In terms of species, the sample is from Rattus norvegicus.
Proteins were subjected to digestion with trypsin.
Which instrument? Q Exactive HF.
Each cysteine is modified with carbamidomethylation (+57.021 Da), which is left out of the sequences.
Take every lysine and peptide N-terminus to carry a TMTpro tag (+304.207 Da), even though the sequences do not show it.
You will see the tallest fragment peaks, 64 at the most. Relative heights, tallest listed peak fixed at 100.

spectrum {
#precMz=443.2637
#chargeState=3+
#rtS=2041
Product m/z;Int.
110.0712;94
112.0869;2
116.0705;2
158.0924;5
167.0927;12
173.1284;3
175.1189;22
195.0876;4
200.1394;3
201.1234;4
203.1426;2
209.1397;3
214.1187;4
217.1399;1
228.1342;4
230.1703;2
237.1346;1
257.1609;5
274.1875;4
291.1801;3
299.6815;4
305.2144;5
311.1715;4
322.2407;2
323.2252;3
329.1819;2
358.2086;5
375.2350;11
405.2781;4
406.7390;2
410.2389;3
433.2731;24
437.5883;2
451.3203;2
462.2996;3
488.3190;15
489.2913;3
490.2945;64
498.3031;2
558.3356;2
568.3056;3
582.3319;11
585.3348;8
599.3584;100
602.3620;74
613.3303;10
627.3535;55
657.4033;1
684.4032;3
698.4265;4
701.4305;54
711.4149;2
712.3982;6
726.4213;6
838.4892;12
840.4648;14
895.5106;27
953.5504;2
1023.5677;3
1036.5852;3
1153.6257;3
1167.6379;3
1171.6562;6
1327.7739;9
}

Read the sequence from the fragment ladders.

Precursor neutral mass is 1326.769 Da (m/z 443.2637, charge state 3+).

Stepping through the y ions from the C-terminus, beginning from water plus a proton (19.018):
y1 175.1189: +156.1011 = R
y2 274.1875: +99.0686 = V
y3 375.2350: +101.0475 = T
y4 488.3190: +113.0840 = L/I
y5 602.3620: +114.0430 = N
y6 701.4305: +99.0685 = V
y7 838.4892: +137.0587 = H
y8 895.5106: +57.0214 = G
MH+ exceeds the last y ion by 432.27, corresponding to Q with the terminal +304.21

b ions read from the N-terminal end; the starting point is a proton (1.007):
b1 433.2731: +432.2658 = Q with the terminal +304.21
b2 490.2945: +57.0214 = G
b3 627.3535: +137.0590 = H
b4 726.4213: +99.0678 = V
b5 840.4648: +114.0435 = N
b6 953.5504: +113.0856 = L/I
From the last b ion to the whole peptide (MH+, less water): 356.22 = an open gap

The matched peptide is QGHVNLTVR, calculated mass 1326.769 Da. The masses do not tell L from I, so that choice is not read from the ladders.

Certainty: high
Fragment annotation:
110.0712: Imm-H
112.0869: Imm-R-NH3
158.0924: y1-NH3
167.0927: int. GH-CO
173.1284: int. TV-CO
175.1189: y1
195.0876: int. GH
200.1394: int. NL-CO
201.1234: int. TV
209.1397: int. HV-CO
214.1187: int. VN
228.1342: int. NL
237.1346: int. HV
257.1609: y2-NH3
274.1875: y2
305.2144: tag ion
311.1715: int. NLT-H2O
329.1819: int. NLT
358.2086: y3-NH3
375.2350: y3
405.2781: a1
433.2731: b1
437.5883: prec-NH3+++
462.2996: a2
488.3190: y4
490.2945: b2
585.3348: y5-NH3
599.3584: a3
602.3620: y5
627.3535: b3
684.4032: y6-NH3
698.4265: a4
701.4305: y6
726.4213: b4
838.4892: y7
840.4648: b5
895.5106: y8
953.5504: b6
1036.5852: b7-H2O
1327.7739: prec